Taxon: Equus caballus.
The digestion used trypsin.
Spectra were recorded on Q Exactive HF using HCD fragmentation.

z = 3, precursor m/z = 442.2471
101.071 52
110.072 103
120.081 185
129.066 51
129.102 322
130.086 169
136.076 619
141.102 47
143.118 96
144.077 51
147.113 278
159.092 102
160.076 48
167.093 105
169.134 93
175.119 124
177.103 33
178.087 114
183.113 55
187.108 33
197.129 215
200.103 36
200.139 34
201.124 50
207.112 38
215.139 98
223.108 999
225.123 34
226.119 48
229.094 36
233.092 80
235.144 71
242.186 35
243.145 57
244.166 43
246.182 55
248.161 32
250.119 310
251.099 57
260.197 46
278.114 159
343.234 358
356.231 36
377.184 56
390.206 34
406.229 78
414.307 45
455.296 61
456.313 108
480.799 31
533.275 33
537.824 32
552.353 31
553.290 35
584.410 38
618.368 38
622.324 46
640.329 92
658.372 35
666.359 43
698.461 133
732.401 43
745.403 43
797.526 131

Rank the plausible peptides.
SYNYVNKLPVK [0.99]

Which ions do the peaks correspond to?
147.113 [y1], 246.182 [y2], 343.234 [y3], 456.313 [y4], 584.410 [y5], 698.461 [y6], 797.526 [y7], 480.799 [y8(2+)], 537.824 [y9(2+)], 251.099 [b2], 129.102 [y1-H2O], 130.086 [y1-NH3], 233.092 [b2-H2O], 223.108 [a2], 169.134 [PV-CO internal], 197.129 [PV internal], 242.186 [KL internal], 243.145 [NK internal], 250.119 [YN-CO internal], 278.114 [YN internal], 356.231 [NKL internal], 377.184 [NYV internal], 455.296 [VNKL internal], 136.076 [immonium Y]

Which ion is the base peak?
The ion observed at m/z 223.108 is a2. It represents the first 2 residues (SY), charge 1+, minus CO.